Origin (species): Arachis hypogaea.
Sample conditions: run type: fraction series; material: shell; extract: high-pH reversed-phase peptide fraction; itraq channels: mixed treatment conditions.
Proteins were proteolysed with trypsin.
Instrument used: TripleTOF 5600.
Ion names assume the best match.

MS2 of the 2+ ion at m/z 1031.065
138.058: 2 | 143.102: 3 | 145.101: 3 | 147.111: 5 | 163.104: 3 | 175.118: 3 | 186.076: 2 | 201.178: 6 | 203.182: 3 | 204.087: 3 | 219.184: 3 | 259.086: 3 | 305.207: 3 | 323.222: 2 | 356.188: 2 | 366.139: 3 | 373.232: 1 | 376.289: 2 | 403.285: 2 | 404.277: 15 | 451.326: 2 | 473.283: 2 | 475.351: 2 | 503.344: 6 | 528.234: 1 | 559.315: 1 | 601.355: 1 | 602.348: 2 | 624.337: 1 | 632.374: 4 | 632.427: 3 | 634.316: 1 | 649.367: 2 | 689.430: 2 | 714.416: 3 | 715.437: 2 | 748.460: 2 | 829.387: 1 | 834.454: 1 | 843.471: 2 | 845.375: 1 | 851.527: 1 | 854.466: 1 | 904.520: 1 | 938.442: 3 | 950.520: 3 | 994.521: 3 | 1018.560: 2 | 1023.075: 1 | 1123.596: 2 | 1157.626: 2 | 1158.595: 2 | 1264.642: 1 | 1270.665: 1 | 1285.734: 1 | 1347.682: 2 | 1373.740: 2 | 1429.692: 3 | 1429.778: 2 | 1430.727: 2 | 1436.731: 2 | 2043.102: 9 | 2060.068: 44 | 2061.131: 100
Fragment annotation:
175.118: y1
473.283: y4
714.416: y6
843.471: y7
1157.626: y10
404.277: b1
503.344: b2
904.520: b6
1018.560: b7
1347.682: b10
376.289: a1
475.351: a2
Leading candidate: [+304.2054]-VVEGSQNSIEIQNLAR (high, 90%)
Monoisotopic mass: 2060.1169 Da; Backbone bonds with an ion: 8 of 15; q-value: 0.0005; Measured neutral mass: 2060.115 Da